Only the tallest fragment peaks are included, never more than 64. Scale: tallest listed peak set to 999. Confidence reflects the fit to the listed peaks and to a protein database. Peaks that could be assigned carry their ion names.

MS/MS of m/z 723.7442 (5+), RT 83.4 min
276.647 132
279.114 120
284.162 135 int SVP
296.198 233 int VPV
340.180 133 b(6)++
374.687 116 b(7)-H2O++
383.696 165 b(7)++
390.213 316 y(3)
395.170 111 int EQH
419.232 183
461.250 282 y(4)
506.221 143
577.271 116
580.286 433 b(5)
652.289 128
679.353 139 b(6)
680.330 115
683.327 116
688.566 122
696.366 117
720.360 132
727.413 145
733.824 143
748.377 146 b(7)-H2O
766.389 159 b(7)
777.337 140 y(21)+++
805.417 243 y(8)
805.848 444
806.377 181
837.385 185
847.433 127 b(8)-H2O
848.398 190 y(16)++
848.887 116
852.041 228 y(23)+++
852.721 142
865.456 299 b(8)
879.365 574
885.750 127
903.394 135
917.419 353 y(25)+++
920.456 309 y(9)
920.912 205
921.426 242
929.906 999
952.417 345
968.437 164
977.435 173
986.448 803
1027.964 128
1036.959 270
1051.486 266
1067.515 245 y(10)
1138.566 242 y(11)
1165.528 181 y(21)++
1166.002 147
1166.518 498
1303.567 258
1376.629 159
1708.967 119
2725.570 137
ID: GKEQHVSVPVSHFDEDKFESGHAFDGSSIAGWK
ID confidence: 90%
Modified residues: none
Theoretical neutral mass: 3613.6862 Da
Mass error: -0.4 ppm
Matched intensity: 37%
Backbone bonds with an ion: 13 of 32
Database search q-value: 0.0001
Precursor neutral mass: 3613.685 Da

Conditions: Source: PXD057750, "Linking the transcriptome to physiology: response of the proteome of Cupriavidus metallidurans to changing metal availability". Sample organism: Cupriavidus metallidurans CH34. Sample conditions: medium: Tris-buffered mineral salt medium with sodium gluconate. The proteins were cleaved with trypsin. The measurements used Orbitrap Exploris 480 as the mass spectrometer and HCD for fragmentation.